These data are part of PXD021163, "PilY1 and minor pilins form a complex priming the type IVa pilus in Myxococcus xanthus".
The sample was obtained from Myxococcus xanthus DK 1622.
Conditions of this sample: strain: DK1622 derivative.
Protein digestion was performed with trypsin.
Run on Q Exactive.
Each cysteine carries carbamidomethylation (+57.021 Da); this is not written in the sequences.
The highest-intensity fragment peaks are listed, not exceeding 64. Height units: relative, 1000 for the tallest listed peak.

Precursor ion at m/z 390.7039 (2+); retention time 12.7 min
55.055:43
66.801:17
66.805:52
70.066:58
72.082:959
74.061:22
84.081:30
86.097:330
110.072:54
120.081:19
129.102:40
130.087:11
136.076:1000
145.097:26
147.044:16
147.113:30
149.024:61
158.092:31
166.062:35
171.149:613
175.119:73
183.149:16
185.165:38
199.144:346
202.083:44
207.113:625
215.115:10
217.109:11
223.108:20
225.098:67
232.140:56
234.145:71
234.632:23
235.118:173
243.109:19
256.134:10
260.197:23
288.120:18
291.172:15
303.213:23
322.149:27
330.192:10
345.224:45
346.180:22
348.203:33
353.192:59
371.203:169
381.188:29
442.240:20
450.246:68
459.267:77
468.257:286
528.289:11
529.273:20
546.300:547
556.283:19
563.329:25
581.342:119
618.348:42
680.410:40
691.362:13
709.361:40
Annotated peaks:
175.119	y1+ +R
232.140	y2+ +G
345.224	y3+ +L
459.267	y4+ +N
546.300	y5+ +S
709.361	y6+ +Y
158.092	y1-NH3+
215.115	y2-NH3+
442.240	y4-NH3+
528.289	y5-H2O+
529.273	y5-NH3+
346.180	y6-H2O++
207.113	a2+
202.083	int. SN
86.097	immonium L/I
136.076	immonium Y
ID: AYSNLGR
Conf.: high, 99%
PTMs: none; Elemental formula: C33H53N11O11; Monoisotopic mass: 779.3926 Da; Precursor error: +0.8 ppm; Cleavages seen: 6 of 6; Residues the ladder does not order: none
Further peaks fit a co-eluting peptide: VVIPHSK, charge 2, m/z 390.24; its peaks: y1+ 147.113, b2+ 199.144, y2+ 234.145, y3+ 371.203, y4+ 468.257, y5+ 581.342, y6+ 680.410